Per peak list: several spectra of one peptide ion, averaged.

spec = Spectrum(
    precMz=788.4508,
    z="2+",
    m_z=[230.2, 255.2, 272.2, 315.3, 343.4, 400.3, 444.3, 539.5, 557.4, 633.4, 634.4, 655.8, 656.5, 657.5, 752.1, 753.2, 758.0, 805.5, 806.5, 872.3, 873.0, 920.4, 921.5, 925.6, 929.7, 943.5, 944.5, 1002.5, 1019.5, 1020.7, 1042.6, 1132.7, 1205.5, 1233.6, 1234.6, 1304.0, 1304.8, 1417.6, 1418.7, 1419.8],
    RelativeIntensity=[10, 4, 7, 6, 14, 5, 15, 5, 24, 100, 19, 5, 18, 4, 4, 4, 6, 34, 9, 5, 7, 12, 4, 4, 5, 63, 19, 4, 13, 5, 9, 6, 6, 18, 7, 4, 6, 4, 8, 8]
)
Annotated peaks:
272.2	y2 +PR
633.4	y5 +VYV
805.5	y7 +GD
920.4	y8 +D
1019.5	y9 +V
1132.7	y10 +L
1233.6	y11 +T
343.4	b1 +[TMT6plex]-L
444.3	b2 +T
557.4	b3 +L
656.5	b4 +V
943.5	b7 +DGD
1042.6	b8 +V
1304.8	b10 +YV
255.2	y2-NH3
1002.5	y9-NH3
539.5	b3-H2O
925.6	b7-H2O
315.3	a1
634.4	y5 13C
657.5	b4 13C
806.5	y7 13C
921.5	y8 13C
944.5	b7 13C
1020.7	y9 13C
1234.6	y11 13C
Rank 1: [TMT6plex]-LTLVDGDVYVPR (confidence 99%)
Modified residues: a TMT 6/10/11-plex tag on the N-terminus | Calculated monoisotopic mass: 1574.8871 Da | Explained intensity: 84% | Cleavages seen: 8 of 11 | Order not shown by the fragments: G6-D7, Y9-V10, P11-R12

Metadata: Sampled organism(s): Zea mays. Precursor fragmentation: CID. Fragment tolerance: 0.5 m/z.